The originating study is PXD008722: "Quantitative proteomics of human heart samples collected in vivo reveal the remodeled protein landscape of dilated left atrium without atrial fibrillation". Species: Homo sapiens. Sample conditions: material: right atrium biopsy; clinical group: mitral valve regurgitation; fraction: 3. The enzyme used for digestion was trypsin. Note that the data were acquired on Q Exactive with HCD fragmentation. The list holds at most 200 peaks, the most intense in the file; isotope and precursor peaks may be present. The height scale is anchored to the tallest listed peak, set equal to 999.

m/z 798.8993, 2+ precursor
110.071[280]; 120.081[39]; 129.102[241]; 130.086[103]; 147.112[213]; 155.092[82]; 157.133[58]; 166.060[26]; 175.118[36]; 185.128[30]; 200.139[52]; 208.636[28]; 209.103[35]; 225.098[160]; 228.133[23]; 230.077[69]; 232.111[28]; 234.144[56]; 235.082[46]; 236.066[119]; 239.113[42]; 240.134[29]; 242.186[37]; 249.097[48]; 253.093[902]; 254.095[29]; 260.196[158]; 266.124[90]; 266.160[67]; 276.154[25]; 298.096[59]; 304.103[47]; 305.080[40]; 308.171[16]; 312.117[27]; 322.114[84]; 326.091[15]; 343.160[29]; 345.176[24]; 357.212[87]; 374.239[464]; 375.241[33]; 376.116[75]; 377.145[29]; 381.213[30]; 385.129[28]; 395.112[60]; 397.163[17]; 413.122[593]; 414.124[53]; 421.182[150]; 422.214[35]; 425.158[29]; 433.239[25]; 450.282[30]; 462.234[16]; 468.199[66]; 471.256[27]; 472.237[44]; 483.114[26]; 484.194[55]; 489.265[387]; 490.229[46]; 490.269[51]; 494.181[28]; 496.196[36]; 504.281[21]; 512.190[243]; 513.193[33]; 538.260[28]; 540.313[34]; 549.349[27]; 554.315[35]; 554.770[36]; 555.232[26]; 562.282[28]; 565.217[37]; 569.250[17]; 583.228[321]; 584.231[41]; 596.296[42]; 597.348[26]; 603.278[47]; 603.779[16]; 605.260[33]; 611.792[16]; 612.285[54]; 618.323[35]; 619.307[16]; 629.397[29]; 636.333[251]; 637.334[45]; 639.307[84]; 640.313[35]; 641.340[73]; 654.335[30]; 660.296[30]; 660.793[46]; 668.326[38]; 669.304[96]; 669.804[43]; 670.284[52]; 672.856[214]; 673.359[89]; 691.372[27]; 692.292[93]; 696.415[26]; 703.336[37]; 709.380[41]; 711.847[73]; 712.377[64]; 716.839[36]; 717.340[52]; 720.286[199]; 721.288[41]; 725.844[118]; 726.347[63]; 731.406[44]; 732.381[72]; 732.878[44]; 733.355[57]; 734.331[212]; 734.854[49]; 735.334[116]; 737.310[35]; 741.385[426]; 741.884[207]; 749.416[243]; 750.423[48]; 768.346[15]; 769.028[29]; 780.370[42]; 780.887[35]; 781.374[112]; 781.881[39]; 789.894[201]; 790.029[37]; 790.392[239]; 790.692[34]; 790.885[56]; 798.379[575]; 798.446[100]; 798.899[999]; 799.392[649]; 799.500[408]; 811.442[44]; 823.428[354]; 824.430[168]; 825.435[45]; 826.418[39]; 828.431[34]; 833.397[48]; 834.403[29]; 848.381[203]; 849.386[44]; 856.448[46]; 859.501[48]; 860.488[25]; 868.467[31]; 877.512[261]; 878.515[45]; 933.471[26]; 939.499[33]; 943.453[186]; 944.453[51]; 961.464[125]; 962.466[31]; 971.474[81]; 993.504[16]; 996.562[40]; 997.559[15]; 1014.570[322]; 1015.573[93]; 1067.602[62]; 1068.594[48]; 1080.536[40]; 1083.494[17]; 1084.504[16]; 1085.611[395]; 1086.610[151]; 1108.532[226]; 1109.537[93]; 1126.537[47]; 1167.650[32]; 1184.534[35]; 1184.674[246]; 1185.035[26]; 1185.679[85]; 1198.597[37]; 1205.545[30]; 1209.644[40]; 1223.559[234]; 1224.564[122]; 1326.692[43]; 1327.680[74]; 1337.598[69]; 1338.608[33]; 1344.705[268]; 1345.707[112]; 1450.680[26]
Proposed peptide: DHC(cam)VAHKLFN(deam)NLK, secure, 99%
Modifications: carbamidomethylation on C3 and deamidation on N10
Molecular formula: C70H109N21O20S
Error: -2.4 ppm
Share of listed intensity explained: 67%
Bonds covered: 12 of 12
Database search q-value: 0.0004
Measured neutral mass: 1595.784 Da
Peak identities:
147.112: y1
260.196: y2
374.239: y3
489.265: y4
636.333: y5
749.416: y6
877.512: y7
1014.570: y8
1085.611: y9
1184.674: y10
1344.705: y11
672.856: y11 2+
741.385: y12 2+
253.093: b2
413.122: b3
512.190: b4
583.228: b5
720.286: b6
848.381: b7
961.464: b8
1108.532: b9
554.770: b9 2+
1223.559: b10
612.285: b10 2+
1337.598: b11
669.304: b11 2+
1450.680: b12
725.844: b12 2+
129.102: y1-H2O
130.086: y1-NH3
242.186: y2-H2O
357.212: y3-NH3
471.256: y4-H2O
472.237: y4-NH3
619.307: y5-NH3
860.488: y7-NH3
1167.650: y10-NH3
1327.680: y11-NH3
235.082: b2-H2O
395.112: b3-H2O
494.181: b4-H2O
565.217: b5-H2O
943.453: b8-H2O
1205.545: b10-H2O
603.278: b10-H2O 2+
660.296: b11-H2O 2+
660.793: b11-NH3 2+
716.839: b12-H2O 2+
717.340: b12-NH3 2+
225.098: a2
385.129: a3
484.194: a4
555.232: a5
692.292: a6
933.471: a8
1080.536: a9
789.894: precursor-H2O 2+
790.392: precursor-NH3 2+
798.899: precursor 2+
200.139: int(NL-CO)
209.103: int(AH)
228.133: int(NL)
230.077: int(N(deam)N)
266.160: int(HK)
298.096: int(HC(cam))
308.171: int(VAH)
343.160: int(N(deam)NL)
377.145: int(FN(deam)N)
397.163: int(HC(cam)V)
450.282: int(AHKL)
468.199: int(HC(cam)VA)
490.229: int(LFN(deam)N)
504.281: int(KLFN(deam))
110.071: Imm-H
120.081: Imm-F
254.095: b2 M+1
375.241: y3 M+1
414.124: b3 M+1
490.269: y4 M+1
513.193: b4 M+1
584.231: b5 M+1
603.779: b10-H2O 2+ M+1
637.334: y5 M+1
669.804: b11 2+ M+1
673.359: y11 2+ M+1
721.288: b6 M+1
726.347: b12 2+ M+1
741.884: y12 2+ M+1
750.423: y6 M+1
849.386: b7 M+1
878.515: y7 M+1
944.453: b8-H2O M+1
962.466: b8 M+1
1015.573: y8 M+1
1086.610: y9 M+1
1109.537: b9 M+1
1185.679: y10 M+1
1224.564: b10 M+1
1338.608: b11 M+1
1345.707: y11 M+1